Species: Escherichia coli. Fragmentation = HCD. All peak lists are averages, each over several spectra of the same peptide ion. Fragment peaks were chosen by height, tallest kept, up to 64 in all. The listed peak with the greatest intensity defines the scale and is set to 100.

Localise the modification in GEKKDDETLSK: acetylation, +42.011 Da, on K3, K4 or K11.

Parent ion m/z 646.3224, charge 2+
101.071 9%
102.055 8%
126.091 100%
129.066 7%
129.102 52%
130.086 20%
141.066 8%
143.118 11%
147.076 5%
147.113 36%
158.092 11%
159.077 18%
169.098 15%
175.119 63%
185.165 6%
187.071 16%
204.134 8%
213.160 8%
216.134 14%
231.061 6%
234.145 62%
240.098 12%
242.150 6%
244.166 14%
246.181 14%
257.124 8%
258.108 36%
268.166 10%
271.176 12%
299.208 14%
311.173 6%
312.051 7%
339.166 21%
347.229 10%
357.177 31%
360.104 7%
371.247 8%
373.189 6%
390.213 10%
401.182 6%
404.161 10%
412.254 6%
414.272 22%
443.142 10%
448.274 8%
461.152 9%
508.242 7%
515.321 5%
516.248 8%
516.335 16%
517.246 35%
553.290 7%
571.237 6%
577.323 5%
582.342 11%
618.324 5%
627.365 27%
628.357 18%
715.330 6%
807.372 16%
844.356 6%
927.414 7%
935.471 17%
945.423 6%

The assignment to K3 agrees with b3 at 357.177 and y8 at 935.471, while the assignment to K4 does not. What is seen for y1 at 147.113, y2 at 234.145 and b3 at 357.177 fits K3 and does not fit K11. Site: K3. Peptide: GEK(+42.01)KDDETLSK.

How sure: confident
Fragment annotation: immonium E (102.055), immonium K(ac)-NH3 (126.091), y1-H2O (129.102), y1-NH3 (130.086), immonium K(ac) (143.118), y1 (147.113), a2 (159.077), b2 (187.071), y2-H2O (216.134), y2 (234.145), b3-H2O (339.166), y3 (347.229), b3 (357.177), internal DDE (360.104), y4 (448.274), internal DDET (461.152), y9^2 (553.290), y5 (577.323), b6 (715.330), y7 (807.372), b8-H2O (927.414), y8 (935.471), b8 (945.423)